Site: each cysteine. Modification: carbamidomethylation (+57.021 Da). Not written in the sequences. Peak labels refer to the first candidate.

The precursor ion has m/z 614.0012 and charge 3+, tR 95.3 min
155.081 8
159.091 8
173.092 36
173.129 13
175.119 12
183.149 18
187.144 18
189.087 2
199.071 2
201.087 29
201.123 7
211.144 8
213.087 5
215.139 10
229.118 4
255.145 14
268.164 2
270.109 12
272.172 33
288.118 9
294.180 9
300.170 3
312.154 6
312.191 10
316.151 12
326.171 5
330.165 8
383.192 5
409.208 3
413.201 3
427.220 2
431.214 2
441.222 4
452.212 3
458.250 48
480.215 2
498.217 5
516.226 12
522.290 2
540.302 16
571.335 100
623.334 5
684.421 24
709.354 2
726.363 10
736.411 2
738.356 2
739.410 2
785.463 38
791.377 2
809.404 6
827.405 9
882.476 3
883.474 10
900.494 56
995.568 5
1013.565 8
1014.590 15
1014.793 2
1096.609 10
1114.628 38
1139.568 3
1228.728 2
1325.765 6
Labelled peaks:
175.12 y1
272.17 y2
458.25 y3
571.34 y4
684.42 y5
785.46 y6
900.49 y7
1013.57 y8
1114.63 y9
201.09 b2
288.12 b3
516.23 b5
726.36 b7
827.41 b8
255.15 y2-NH3
441.22 y3-NH3
882.48 y7-H2O
883.47 y7-NH3
995.57 y8-H2O
1096.61 y9-H2O
270.11 b3-H2O
383.19 b4-H2O
498.22 b5-H2O
809.40 b8-H2O
173.09 a2
173.13 internal SI-CO
183.15 internal PI-CO
187.14 internal IT-CO
201.12 internal SI
211.14 internal PI
213.09 internal DP
215.14 internal IT
229.12 internal ID
294.18 internal PIT-H2O
300.17 internal IW
312.15 internal ESI-H2O
312.19 internal PIT
316.15 internal SID
326.17 internal IDP
330.17 internal ESI
413.20 internal SIDP
427.22 internal DPIT
431.21 internal TLDT
540.30 internal PITLD
159.09 Imm-W
Putative peptide: AESIDPITLDTIIWPR (0.99)
Modifications: none
Theoretical neutral mass: 1838.9778 Da
Protein match: Beta-hexosaminidase (SMACR_04610, A0A8S9A4X4)
Protein positions: 506-521
Organism: Sordaria macrospora
Specificity: one end was not made by the enzyme
Stretches of unproven order: A1-E2, I4-D5, P6-I7

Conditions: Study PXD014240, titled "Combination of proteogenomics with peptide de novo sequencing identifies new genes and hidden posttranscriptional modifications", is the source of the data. The biological source of the sample is Sordaria macrospora. Sample details: strain: R19027 (wild type); genotype: wild type; genome: PRJNA391581; material: mycelium; time: 7 days; medium: BMM liquid medium; method: trypsin digestion, pH 8. Digestion protease: trypsin.